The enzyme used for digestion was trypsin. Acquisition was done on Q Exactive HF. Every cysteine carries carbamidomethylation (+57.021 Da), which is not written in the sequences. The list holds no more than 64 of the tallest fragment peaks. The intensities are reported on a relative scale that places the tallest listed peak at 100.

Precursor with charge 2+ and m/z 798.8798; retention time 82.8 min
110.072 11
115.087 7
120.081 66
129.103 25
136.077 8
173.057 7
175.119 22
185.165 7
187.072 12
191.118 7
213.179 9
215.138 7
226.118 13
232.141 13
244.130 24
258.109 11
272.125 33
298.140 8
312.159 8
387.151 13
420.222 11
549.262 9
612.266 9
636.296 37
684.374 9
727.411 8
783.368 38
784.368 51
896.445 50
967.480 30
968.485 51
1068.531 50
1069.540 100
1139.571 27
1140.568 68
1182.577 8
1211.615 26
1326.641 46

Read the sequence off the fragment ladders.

Precursor m/z 798.8798 at 2+ works out to 1595.745 Da neutral mass.

y-ion series, C-terminus onward, starting at 19.018 (water plus a proton):
y1 175.119: +156.101 = R
y2 232.141: +57.022 = G
y4 420.222: +188.081 = a gap (could be G + M, or S + T, in either order)
y5 549.262: +129.040 = E
y6 636.296: +87.034 = S
y7 783.368: +147.072 = F
y8 896.445: +113.077 = L/I
y9 967.480: +71.035 = A
y10 1068.531: +101.051 = T
y11 1139.571: +71.040 = A
Difference between MH+ and the last y ion: 457.18 = an unresolved gap

b series | from N-terminus | start H+ (1.007):
b2 173.057: +172.050 = a gap (could be D + G, in either order)
b3 272.125: +99.068 = V
b4 387.151: +115.026 = D

b 387.151 plus y 1139.571 differs from the neutral mass plus two protons by 71.04 = A

So far the sequence reads [gap 172.050]VDAATALFSE[gap 188.081]GR, with masses in place of the unread parts. Any L could be I.

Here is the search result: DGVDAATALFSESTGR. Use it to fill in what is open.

Gap 172.050 -> DG (172.048)
Gap 188.081 -> ST (188.080)
The peptide's calculated mass is 1595.743 Da.

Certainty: firm, 99%
Matched peaks:
120.081: immonium F
896.445: y8
1068.531: y10
783.368: y7
636.296: y6
272.125: b3
967.480: y9
1139.571: y11
244.130: a3
175.119: y1
232.141: y2
387.151: b4
187.072: int. DA
420.222: y4
258.109: int. DAA
612.266: b7-H2O
549.262: y5
173.057: b2